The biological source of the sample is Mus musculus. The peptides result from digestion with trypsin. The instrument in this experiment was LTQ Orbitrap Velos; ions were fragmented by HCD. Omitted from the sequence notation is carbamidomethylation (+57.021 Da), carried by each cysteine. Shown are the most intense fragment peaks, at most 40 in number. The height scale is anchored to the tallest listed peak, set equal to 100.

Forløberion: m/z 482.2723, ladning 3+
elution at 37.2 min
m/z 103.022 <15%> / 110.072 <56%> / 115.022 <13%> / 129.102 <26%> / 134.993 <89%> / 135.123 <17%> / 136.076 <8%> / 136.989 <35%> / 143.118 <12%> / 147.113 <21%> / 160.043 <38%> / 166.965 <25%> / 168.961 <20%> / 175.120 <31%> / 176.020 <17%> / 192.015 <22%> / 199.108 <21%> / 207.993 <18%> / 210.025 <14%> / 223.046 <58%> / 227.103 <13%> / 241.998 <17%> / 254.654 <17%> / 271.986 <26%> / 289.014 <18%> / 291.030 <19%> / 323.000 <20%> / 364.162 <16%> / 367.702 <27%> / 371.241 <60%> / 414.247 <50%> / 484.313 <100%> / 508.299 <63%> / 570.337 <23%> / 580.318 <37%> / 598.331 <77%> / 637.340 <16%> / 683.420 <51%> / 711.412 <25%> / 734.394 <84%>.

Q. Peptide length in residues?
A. Its length is 13 residues.

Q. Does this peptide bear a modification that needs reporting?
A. None to report.

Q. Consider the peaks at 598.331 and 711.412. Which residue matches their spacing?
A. The spacing of 113.081 matches leucine or isoleucine (L/I), whose residue mass is 113.084.

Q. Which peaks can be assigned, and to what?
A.
imm. H: 110.072
y_1+: 175.120
internal-PE-CO: 199.108
internal-PE: 227.103
y_4++: 254.654
internal-PEH: 364.162
y_6++: 367.702
y_3+: 371.241
b_4+: 414.247
y_4+: 508.299
a_6+: 570.337
b_6-H2O+: 580.318
b_6+: 598.331
y_5+: 637.340
a_7+: 683.420
b_7+: 711.412
y_6+: 734.394

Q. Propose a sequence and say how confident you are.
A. RGTVPSLPEHPVR, confident

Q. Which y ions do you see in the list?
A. y1, y3, y4, y5 and y6.

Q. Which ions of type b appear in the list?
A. b4, b6 and b7.